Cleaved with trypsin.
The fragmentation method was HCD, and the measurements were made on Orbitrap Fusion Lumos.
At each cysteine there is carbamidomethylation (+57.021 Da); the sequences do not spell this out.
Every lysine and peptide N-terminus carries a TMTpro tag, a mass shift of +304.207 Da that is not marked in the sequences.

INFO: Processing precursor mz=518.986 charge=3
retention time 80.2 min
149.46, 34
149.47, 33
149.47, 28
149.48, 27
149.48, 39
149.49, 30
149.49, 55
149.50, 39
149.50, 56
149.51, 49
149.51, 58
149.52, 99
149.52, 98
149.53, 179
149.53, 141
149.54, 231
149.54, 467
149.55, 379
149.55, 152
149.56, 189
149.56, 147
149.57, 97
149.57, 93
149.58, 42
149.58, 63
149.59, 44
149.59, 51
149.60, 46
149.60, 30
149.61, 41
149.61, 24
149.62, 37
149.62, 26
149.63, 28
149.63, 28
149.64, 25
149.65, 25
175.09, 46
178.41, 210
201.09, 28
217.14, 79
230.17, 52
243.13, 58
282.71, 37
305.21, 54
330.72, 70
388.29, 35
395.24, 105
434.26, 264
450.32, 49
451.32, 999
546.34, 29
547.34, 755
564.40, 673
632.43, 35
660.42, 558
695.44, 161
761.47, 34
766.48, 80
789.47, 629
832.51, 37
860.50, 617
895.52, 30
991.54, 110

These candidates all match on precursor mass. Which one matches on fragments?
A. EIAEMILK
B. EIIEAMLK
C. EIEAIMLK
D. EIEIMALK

B - EIIEAMLK. Totals of matched b and y ions: 6 for A, 12 for B, 8 for C and 8 for D.

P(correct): 0.99
Peak annotations: y1 = 451.32; b2 = 547.34; y2 = 564.40; b4 = 789.47; b5 = 860.50; b3 = 660.42; b1 = 434.26; y3 = 695.44; b6 = 991.54; y4 = 766.48; internal-IE = 243.13; intact tag = 305.21; a5 = 832.51; y2 2+ = 282.71; a3 = 632.43; a4 = 761.47; y5 = 895.52; internal-EA = 201.09